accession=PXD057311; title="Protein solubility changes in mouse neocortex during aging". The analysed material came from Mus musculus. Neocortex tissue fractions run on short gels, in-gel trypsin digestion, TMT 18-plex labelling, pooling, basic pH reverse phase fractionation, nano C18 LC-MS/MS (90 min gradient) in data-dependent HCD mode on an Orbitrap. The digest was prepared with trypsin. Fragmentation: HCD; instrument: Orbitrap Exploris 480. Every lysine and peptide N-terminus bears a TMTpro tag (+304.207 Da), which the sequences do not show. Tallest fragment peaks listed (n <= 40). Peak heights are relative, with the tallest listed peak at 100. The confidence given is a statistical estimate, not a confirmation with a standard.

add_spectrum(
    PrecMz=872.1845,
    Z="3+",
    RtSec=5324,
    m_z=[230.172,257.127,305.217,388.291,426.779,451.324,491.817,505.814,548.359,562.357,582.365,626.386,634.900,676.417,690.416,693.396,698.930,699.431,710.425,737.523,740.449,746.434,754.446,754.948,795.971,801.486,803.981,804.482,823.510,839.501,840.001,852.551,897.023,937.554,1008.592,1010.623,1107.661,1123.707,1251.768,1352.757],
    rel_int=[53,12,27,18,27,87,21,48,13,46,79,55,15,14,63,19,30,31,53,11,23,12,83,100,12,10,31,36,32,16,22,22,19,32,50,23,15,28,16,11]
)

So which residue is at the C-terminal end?
Residue: lysine (K).

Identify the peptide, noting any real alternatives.
KDSAIQQQVANLQMK (99%)

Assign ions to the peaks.
* 257.127 = int QQ
* 305.217 = intact tag
* 426.779 = b2^2
* 451.324 = y1
* 505.814 = b4^2
* 562.357 = b5^2
* 582.365 = y2
* 626.386 = b6^2
* 690.416 = b7^2
* 693.396 = y3-NH3
* 710.425 = y3
* 737.523 = b1
* 754.446 = b8^2
* 754.948 = b8^2 13C
* 803.981 = b9^2
* 804.482 = b9^2 13C
* 823.510 = y4
* 839.501 = b10^2
* 840.001 = b10^2 13C
* 852.551 = b2
* 937.554 = y5
* 1008.592 = y6
* 1010.623 = b4
* 1107.661 = y7
* 1123.707 = b5
* 1251.768 = b6

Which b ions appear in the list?
b1, b2, b4, b5, b6, b7, b8, b9 and b10.

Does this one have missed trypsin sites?
1 altogether: after K1.

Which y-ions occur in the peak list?
y1, y2, y3, y4, y5, y6 and y7.